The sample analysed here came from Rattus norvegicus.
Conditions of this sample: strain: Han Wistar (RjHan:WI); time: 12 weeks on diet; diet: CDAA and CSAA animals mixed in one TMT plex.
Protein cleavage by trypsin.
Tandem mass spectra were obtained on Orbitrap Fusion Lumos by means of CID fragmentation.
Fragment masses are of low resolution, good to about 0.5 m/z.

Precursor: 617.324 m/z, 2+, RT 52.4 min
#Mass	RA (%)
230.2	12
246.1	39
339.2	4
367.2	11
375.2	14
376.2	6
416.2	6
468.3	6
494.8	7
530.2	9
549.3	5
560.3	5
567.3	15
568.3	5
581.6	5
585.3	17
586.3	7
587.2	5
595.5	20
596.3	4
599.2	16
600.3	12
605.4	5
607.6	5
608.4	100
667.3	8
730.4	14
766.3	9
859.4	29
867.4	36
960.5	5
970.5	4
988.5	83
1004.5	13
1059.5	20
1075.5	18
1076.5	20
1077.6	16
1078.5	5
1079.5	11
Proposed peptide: [+229.1629]-HTVYEEAR, probability 99%
PTMs: a TMT 6/10/11-plex tag on the N-terminus; Cleavages seen: 7 of 7; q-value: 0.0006; From protein: Formimidoyltransferase-cyclodeaminase (Ftcd, O88618); Precursor neutral mass: 1232.633 Da
Fragment assignments: 246.1: y2 | 339.2: a1 | 367.2: b1 | 375.2: y3 | 468.3: b2 | 494.8: b6++ | 530.2: b7++ | 549.3: b3-H2O | 567.3: b3 | 568.3: b3 iso1 | 608.4: precursor-H2O++ | 667.3: y5 | 730.4: b4 | 766.3: y6 | 859.4: b5 | 867.4: y7 | 960.5: a6 | 970.5: b6-H2O | 988.5: b6 | 1059.5: b7